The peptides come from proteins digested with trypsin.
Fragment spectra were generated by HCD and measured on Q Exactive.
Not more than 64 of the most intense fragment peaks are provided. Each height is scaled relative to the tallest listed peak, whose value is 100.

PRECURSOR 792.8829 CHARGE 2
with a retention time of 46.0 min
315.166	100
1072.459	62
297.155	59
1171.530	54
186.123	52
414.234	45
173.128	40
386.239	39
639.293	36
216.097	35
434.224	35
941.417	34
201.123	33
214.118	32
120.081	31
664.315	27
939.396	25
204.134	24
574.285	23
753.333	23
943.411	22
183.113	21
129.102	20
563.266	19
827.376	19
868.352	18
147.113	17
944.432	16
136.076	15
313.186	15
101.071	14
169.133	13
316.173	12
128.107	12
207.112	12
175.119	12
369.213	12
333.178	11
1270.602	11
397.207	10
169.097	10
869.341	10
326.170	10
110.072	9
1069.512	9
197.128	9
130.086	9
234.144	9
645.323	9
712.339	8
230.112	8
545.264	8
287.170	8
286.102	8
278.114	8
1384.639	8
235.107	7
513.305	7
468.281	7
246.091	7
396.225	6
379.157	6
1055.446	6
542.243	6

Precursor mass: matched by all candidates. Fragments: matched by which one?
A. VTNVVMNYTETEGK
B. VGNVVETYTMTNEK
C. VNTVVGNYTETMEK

A fits best. Matched b and y ions by option: 16 for A, 1 for B and 8 for C.

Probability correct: 99%
Peak annotations: y1-H2O 129.102 | y1-NH3 130.086 | imm. Y 136.076 | y1 147.113 | a2 173.128 | b2-H2O 183.113 | y2-H2O 186.123 | b2 201.123 | y2 204.134 | int NV 214.118 | int TN 216.097 | int MN 246.091 | int NY 278.114 | a3 287.170 | b3-H2O 297.155 | int NVV 313.186 | b3 315.166 | y3 333.178 | a4 386.239 | b4-H2O 396.225 | b4-NH3 397.207 | b4 414.234 | y4 434.224 | b5 513.305 | y5 563.266 | y6 664.315 | y7 827.376 | y8 941.417 | y9 1072.459 | y10 1171.530 | y11 1270.602 | y12 1384.639